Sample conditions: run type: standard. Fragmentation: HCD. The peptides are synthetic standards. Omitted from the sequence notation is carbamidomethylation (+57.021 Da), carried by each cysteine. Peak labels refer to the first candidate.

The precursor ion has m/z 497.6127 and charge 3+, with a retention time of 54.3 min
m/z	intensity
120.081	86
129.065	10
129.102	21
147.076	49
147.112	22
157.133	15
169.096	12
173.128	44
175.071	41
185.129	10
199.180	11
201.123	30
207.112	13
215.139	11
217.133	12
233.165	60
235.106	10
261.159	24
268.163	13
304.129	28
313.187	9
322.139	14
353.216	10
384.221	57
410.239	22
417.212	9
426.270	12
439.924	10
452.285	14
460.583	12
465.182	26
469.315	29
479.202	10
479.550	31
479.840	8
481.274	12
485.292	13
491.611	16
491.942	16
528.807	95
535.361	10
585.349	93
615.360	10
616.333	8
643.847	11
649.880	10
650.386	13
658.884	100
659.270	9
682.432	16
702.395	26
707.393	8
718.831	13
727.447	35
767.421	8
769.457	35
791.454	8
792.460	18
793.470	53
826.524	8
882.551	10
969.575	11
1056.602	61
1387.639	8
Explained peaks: 147.112 y1+, 535.361 y4+, 682.432 y5+, 769.457 y6+, 882.551 y7+, 969.575 y8+, 485.292 y8++, 1056.602 y9+, 528.807 y9++, 585.349 y10++, 658.884 y11++, 702.395 y12++, 175.071 b2+, 322.139 b3+, 129.102 y1-H2O+, 649.880 y11-H2O++, 304.129 b3-H2O+, 417.212 b4-H2O+, 147.076 a2+, 491.611 p-H2O+++, 491.942 p-NH3+++, 173.128 IS-CO internal, 201.123 IS internal, 207.112 SF-CO internal, 233.165 FI-CO internal, 235.106 SF internal, 261.159 FI internal, 120.081 immonium F, 650.386 y11-H2O++ isotope
Likeliest peptide: SSFISSLSFFLKK 0.99
Modified residues: none | Formula: C72H111N15O19 | Calculated mass: 1489.8181 Da | Error: -1.2 ppm | Intensity explained: 64% | Cleavages seen: 10 of 12 | Measured neutral mass: 1489.816 Da | Order taken from the database: F10-K12